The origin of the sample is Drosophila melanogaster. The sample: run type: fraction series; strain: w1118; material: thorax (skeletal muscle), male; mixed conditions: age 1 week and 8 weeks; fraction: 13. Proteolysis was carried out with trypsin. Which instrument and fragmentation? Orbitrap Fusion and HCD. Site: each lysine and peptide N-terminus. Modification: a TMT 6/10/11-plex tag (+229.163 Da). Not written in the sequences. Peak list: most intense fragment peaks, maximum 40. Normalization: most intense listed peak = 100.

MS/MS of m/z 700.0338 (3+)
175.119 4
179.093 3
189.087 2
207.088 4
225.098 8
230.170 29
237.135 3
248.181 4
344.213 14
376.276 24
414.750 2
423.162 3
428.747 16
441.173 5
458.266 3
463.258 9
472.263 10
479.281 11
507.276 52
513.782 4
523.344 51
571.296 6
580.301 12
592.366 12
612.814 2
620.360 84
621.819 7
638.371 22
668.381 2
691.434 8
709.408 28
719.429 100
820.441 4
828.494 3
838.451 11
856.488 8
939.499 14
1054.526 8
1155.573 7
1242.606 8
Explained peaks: y1 +K (376.28); y2 +F (523.34); y3 +D (638.37); y4 +A (709.41); y5 +E (838.45); y6 +T (939.50); y7 +D (1054.53); y8 +T (1155.57); y9 +S (1242.61); b1 +N (344.21); b2 +Y (507.28); b3 +I (620.36); b4 +V (719.43); b5 +H (856.49); b5^2 (428.75); b6^2 +S (472.26); b8^2 +TD (580.30); y5-H2O (820.44); b6-H2O^2 (463.26); b7-H2O^2 (513.78); b8-H2O^2 (571.30); b9-H2O^2 (621.82); a2 (479.28); a3 (592.37); a4 (691.43); a5 (828.49); internal ST (189.09); internal HS-H2O (207.09); internal HS (225.10); internal VH (237.14); internal HSTD (441.17); intact tag (230.17)
Proposed sequence: NYIVHSTDTEADFK [0.99]
Precursor mass error: +0.5 ppm; Explained intensity: 96%; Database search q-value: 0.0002; Source protein: Cytochrome P450 4g1 (Cyp4g1, Q9V3S0); Taxon: Drosophila melanogaster; Precursor neutral mass: 2097.080 Da; Order taken from the database: none